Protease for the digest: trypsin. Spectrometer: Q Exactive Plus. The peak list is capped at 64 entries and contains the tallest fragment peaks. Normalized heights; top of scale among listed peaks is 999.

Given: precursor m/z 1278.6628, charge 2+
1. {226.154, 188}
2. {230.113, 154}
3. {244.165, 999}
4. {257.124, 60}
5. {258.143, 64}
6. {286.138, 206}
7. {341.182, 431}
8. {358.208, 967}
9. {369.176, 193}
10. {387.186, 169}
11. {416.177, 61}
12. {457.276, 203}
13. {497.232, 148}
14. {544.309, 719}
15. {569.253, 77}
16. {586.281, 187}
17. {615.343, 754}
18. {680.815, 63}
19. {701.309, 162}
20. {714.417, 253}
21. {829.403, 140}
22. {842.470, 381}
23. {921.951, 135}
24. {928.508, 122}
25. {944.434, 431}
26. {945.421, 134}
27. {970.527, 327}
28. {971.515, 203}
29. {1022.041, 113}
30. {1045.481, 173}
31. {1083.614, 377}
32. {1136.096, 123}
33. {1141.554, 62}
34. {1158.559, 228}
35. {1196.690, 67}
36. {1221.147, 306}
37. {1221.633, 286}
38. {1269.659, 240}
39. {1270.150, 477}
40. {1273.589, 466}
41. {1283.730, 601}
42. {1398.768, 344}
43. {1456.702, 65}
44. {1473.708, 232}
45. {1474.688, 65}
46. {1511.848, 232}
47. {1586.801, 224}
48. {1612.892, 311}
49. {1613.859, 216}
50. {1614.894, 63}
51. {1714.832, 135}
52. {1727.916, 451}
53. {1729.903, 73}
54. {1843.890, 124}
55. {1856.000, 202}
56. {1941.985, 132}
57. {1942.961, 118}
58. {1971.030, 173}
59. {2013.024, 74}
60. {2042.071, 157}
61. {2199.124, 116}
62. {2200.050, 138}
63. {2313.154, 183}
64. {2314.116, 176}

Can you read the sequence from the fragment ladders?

The uncharged mass of the precursor at m/z 1278.6628 (2+) is 2555.311 Da.

Series: y; read from: C-terminus; start: water plus a proton (19.018):
y2 244.165: +225.147 = a mass that would fit K + P
y3 358.208: +114.043 = N
y4 457.276: +99.068 = V
y5 544.309: +87.033 = S
y6 615.343: +71.034 = A
y7 714.417: +99.074 = V
y8 842.470: +128.053 = Q
y9 970.527: +128.057 = Q
y10 1083.614: +113.087 = L/I
y11 1196.690: +113.076 = L/I
y12 1283.730: +87.040 = S
y13 1398.768: +115.038 = D
y14 1511.848: +113.080 = L/I
y15 1612.892: +101.044 = T
y16 1727.916: +115.024 = D
y17 1856.000: +128.084 = K
y18 1971.030: +115.030 = D
y19 2042.071: +71.041 = A
Subtract the last y ion from the whole peptide (MH+): 514.25 = a gap, left open

b ions, from the N-terminus, starting at a proton (1.007):
b(n) 286.138: +285.131 = a mass that would fit E + R, or V + W
b(n) 387.186: +101.048 = T
b(n) 586.281: +199.095 = a mass that would fit A + Q
b(n) 701.309: +115.028 = D
b(n) 829.403: +128.094 = K
b(n) 944.434: +115.031 = D
b(n) 1045.481: +101.047 = T
b(n) 1158.559: +113.078 = L/I
b(n) 1273.589: +115.030 = D
b(n) 1473.708: +200.119 = a mass that would fit L/I + S, or T + V
b(n) 1586.801: +113.093 = L/I
b(n) 1941.985: +355.184 = a gap, left open
b(n) 2013.024: +71.039 = A
b(n) 2199.124: +186.100 = a mass that would fit S + V
b(n) 2313.154: +114.030 = N
What remains between the final b ion and the whole peptide (MH+, less water)? 225.15 = a mass that would fit K + P

b 387.186 plus y 2042.071 differs from the neutral mass plus two protons by 128.07 = Q

Putting the steps together: [gap 285.131]TQADKDTLDSLLQQVASVN[gap 225.147]. This is not a full sequence. I and L are not distinguished.

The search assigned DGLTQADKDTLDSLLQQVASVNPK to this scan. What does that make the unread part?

DGL weighs 285.132, for the gap of 285.131.
PK weighs 225.148, for the gap of 225.147.
Its calculated mass is 2555.308 Da, and the precursor gives 2555.311.

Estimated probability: 99%
Peaks accounted for: y2 at 244.17, y3 at 358.21, y6 at 615.34, y5 at 544.31, y12 at 1283.73, p-NH3^2 at 1270.15, b12 at 1273.59, y16 at 1727.92, y3-NH3 at 341.18, b9 at 944.43, y8 at 842.47, y10 at 1083.61, y13 at 1398.77, y9 at 970.53, y15 at 1612.89, y23^2 at 1221.15, y7 at 714.42, p-H2O^2 at 1269.66, b14 at 1473.71, y14 at 1511.85, b11 at 1158.56, b15 at 1586.80, b3 at 286.14, y4 at 457.28, y17 at 1856.00, b4-H2O at 369.18, y2-H2O at 226.15, b6 at 586.28, b22 at 2313.15, y18 at 1971.03, b10 at 1045.48, b4 at 387.19, b7 at 701.31, y19 at 2042.07, int. TQ at 230.11, b5-H2O at 497.23, b8 at 829.40, b17^2 at 921.95, b16 at 1714.83, b18 at 1941.99, y21^2 at 1136.10, y17^2 at 928.51, b21 at 2199.12, b6-NH3 at 569.25, b19 at 2013.02, y11 at 1196.69, a3 at 258.14, b13^2 at 680.82, b11-NH3 at 1141.55, int. TQAD at 416.18, int. QQ at 257.12